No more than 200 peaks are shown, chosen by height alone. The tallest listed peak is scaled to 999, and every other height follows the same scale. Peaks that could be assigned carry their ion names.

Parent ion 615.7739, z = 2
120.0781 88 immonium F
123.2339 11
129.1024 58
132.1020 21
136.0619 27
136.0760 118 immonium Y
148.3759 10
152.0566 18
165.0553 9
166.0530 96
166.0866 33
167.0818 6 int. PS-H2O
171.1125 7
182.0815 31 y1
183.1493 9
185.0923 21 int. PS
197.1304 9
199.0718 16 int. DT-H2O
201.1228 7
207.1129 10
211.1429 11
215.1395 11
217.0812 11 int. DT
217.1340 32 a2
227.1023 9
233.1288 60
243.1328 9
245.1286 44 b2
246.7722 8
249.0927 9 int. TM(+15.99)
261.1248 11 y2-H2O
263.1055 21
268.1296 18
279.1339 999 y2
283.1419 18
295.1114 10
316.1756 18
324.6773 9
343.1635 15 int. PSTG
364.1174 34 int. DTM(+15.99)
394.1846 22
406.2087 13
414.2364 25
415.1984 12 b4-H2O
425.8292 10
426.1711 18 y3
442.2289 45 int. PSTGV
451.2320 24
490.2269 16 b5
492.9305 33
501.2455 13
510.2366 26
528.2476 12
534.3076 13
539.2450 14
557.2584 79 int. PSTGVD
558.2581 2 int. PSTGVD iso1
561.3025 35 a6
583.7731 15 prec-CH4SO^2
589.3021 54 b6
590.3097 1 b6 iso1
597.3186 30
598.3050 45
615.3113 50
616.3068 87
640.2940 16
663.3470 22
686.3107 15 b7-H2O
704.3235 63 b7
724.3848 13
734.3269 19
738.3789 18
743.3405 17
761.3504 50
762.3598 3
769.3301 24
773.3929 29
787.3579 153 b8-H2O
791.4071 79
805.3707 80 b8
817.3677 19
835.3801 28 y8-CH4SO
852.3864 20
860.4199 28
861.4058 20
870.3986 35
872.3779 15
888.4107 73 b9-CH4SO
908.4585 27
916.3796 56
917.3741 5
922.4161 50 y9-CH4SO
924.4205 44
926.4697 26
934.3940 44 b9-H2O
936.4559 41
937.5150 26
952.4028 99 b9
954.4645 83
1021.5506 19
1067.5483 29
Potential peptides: {"FPSTGVDTM(+15.99)PY": "very high, 99%"}
Modified residues: oxidation on M9
Elemental formula: C55H79N11O19S
Cleavages seen: 7 of 10
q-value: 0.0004
Protein match: Mediator of RNA polymerase II transcription subunit 24 (MED24, O75448)
Residues: 687-697
Protein's organism: Homo sapiens
Measured neutral mass: 1229.533 Da

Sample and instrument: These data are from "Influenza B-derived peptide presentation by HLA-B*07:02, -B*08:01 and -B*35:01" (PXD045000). Sampled organism(s): Homo sapiens. Conditions of this sample: strain: C1R.B*35:01; material: B-lymphoblastoid cells; genotype: transfected with HLA-B*35:01; treatment: uninfected; extract: HLA class I peptides immunopurified with W6/32 antibody; fraction: pool 9. No enzymatic digestion preceded the measurement of these peptides. Mass spectrometer used: Q Exactive.